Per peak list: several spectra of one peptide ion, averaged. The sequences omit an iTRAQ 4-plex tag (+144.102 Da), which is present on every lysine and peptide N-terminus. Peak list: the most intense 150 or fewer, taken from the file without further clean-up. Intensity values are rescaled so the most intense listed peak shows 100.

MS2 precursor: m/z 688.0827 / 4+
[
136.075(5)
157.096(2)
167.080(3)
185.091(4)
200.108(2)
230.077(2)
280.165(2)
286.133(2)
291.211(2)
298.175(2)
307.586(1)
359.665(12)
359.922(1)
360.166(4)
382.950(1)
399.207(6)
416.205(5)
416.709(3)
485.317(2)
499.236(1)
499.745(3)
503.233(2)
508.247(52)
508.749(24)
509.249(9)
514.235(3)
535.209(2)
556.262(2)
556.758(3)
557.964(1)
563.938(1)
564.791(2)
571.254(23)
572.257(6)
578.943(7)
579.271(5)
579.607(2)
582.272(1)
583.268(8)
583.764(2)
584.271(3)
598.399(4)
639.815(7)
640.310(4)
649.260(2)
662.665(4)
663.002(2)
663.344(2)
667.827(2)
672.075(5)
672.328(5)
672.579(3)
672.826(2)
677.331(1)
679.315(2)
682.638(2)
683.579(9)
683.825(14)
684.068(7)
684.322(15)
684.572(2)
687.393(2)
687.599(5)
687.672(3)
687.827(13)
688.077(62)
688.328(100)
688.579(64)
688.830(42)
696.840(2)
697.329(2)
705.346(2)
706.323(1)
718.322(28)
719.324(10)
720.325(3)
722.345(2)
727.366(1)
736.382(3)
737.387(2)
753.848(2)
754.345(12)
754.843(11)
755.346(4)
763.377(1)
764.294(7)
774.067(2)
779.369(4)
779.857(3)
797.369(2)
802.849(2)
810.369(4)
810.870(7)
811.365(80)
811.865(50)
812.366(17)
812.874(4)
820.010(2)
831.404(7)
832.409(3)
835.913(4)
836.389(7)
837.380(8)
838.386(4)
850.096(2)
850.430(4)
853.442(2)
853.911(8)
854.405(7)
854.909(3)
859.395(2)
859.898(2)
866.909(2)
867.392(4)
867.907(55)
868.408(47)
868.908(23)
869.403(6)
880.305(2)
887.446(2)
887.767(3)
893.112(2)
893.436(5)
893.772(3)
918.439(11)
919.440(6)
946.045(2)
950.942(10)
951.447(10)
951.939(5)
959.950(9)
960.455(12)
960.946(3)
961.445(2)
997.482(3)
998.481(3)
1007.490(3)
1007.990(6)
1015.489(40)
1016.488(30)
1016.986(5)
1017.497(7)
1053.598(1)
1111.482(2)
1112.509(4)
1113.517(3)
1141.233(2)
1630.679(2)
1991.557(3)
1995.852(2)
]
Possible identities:
1. QNM[+15.9949]DDEKINDNLPSLFGDHSR: 99%
Elemental formula: C109[13C]6H181N33[15N]2O41S | Share of listed intensity explained: 83% | Bond coverage: 13 of 20 | Protein match: Flap endonuclease 1 (FEN1, Q7K734) | Position in protein: 518-538
Annotated peaks: precursor++++ M+1 688.328 | b11++ 811.365 | precursor++++ M+2 688.579 | precursor++++ 688.077 | b12++ 867.907 | y9++ 508.247 | b11++ M+1 811.865 | b12++ M+1 868.408 | precursor++++ M+3 688.830 | y9+ 1015.489 | y9+ M+1 1016.488 | y6+ 718.322 | y9++ M+1 508.749 | y5+ 571.254 | b12++ M+2 868.908 | b11++ M+2 812.366 | precursor-NH3++++ M+2 684.322 | precursor-NH3++++ 683.825 | b14++ M+1 960.455 | b10++ 754.345 | y6++ 359.665 | b10++ M+1 754.843 | y8+ 918.439 | b14-H2O++ M+1 951.447 | b14-H2O++ 950.942 | y6+ M+1 719.324 | precursor-H2O++++ 683.579 | y9++ M+2 509.249 | b14++ 959.950 | b7++ 583.268 | precursor-NH3++++ M+1 684.068 | y9+ M+2 1017.497 | y7+ 831.404 | b8++ 639.815 | b5+ 764.294 | y5+ M+1 572.257 | b12++ M+3 869.403 | y8+ M+1 919.440 | y3+ 399.207 | b15-H2O++ M+1 1007.990 | y7++ 416.205 | precursor-CH4SO++++ 672.075 | precursor-CH4SO++++ M+1 672.328 | b14-H2O++ M+2 951.939 | b8++ M+1 640.310 | PS internal 185.091 | y6++ M+1 360.166 | b11++ M+3 812.874 | y16+++ 662.665 | b10++ M+2 755.346 | b15-H2O++ 1007.490 | b14++ M+2 960.946 | y4+ 514.235 | y9-H2O+ 997.482 | PS-H2O internal 167.080 | y7+ M+1 832.409 | y9-H2O+ M+1 998.481 | precursor-CH4SO++++ M+2 672.579 | y7++ M+1 416.709 | b7++ M+2 584.271 | y6+ M+2 720.325 | b7++ M+1 583.764 | PS-CO internal 157.096 | b12-NH3++ 859.395 | b11-NH3++ 802.849 | LPS-H2O internal 280.165 | precursor-CH4SO++++ M+3 672.826 | b14++ M+3 961.445 | precursor-NH3++++ M+3 684.572 | y5++ 286.133 | y3++ 200.108 | y16+++ M+2 663.344 | b9++ 696.840 | LPS internal 298.175 | y16+++ M+1 663.002 | ND internal 230.077 | b12-NH3++ M+1 859.898 | y10++ 564.791

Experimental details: Species of origin: Plasmodium falciparum. Fragmentation mode: HCD.